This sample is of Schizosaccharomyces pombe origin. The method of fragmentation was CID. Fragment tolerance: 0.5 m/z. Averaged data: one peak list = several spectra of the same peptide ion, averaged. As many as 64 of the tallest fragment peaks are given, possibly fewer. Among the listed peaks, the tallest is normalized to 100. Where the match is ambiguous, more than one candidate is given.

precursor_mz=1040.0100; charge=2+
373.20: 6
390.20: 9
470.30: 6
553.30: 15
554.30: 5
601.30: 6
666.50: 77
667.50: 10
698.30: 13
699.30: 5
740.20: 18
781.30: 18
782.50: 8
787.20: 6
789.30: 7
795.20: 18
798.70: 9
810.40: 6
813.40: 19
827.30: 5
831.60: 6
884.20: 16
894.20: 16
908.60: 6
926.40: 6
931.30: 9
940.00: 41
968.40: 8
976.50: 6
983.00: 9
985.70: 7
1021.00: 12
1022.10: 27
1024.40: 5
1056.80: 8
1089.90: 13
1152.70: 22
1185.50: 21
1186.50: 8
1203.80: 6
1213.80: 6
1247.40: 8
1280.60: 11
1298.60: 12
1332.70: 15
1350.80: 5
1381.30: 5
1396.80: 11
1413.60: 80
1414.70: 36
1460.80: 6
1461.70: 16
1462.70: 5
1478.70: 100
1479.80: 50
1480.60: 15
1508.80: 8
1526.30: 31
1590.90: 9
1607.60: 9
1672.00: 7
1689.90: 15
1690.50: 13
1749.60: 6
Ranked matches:
1. AEISAEPTKEEIDIYNEK 0.99
Modified residues: none
Chemical formula: C90H143N21O35
Explained intensity: 63%
Backbone bonds with an ion: 11 of 17
Protein match: Ribonucleoside-diphosphate reductase large chain (cdc22, P36602)
Residues: 777-794
Taxon: Schizosaccharomyces pombe
Annotation: y3+ = 390.20, y4+ = 553.30, y5+ = 666.50, y7+ = 894.20, y9+ = 1152.70, y10+ = 1280.60, y12+ = 1478.70, y12++ = 740.20, y13+ = 1607.60, y16++ = 940.00, b6+ = 601.30, b7+ = 698.30, b11+ = 1185.50, b12+ = 1298.60, b13+ = 1413.60, b15+ = 1689.90, y12-H2O+ = 1460.80, y12-NH3+ = 1461.70, b14-H2O+ = 1508.80, y6+ or b8-H2O+ = 781.30, y4+ isotope = 554.30, y5+ isotope = 667.50, b7+ isotope = 699.30, b11+ isotope = 1186.50, b13+ isotope = 1414.70, y12-NH3+ isotope = 1462.70, y12+ isotope = 1479.80